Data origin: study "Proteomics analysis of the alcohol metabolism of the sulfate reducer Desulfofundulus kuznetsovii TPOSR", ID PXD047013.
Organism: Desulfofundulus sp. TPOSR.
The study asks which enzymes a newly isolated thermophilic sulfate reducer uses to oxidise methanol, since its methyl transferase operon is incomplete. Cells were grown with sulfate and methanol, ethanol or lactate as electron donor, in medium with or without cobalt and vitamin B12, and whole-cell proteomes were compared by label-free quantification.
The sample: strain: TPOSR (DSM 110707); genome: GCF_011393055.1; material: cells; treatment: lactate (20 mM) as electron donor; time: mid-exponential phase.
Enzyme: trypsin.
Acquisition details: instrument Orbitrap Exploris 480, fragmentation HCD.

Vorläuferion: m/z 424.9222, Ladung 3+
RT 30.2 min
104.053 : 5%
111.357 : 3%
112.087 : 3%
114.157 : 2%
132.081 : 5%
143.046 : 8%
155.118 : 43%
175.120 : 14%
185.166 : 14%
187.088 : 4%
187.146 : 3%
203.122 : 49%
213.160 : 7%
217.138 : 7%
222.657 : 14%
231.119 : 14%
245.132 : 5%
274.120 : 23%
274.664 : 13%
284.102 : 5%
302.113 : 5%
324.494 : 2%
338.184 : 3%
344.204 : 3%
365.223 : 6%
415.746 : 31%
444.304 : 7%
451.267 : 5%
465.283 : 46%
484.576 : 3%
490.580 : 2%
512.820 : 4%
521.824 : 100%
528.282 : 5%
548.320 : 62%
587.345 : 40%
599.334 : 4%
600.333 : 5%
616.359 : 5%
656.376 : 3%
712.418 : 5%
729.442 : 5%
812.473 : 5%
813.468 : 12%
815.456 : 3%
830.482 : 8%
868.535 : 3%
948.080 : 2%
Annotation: imm(M) = 104.05, imm(R-NH3) = 112.09, y1 = 175.12, int LV-CO = 185.17, a2 = 203.12, int LV = 213.16, int ML-CO = 217.14, y3++ = 222.66, b2 = 231.12, int ML = 245.13, b3 = 344.20, y6++ = 365.22, y7++ = 415.75, y3 = 444.30, y8++ = 465.28, y9-H2O++ = 512.82, y9++ = 521.82, y10++ = 587.35, y5-NH3 = 599.33, y5 = 616.36, y6-NH3 = 712.42, y6 = 729.44, y7-H2O = 812.47, y7-NH3 = 813.47, y7 = 830.48
Putative peptide: VMLVTLGDLRR (prob. 99%)
Modified residues: none
Molecular formula: C55H101N17O15S
Mass error: +5.0 ppm
Intensity explained: 66%
Neutral mass: 1271.745 Da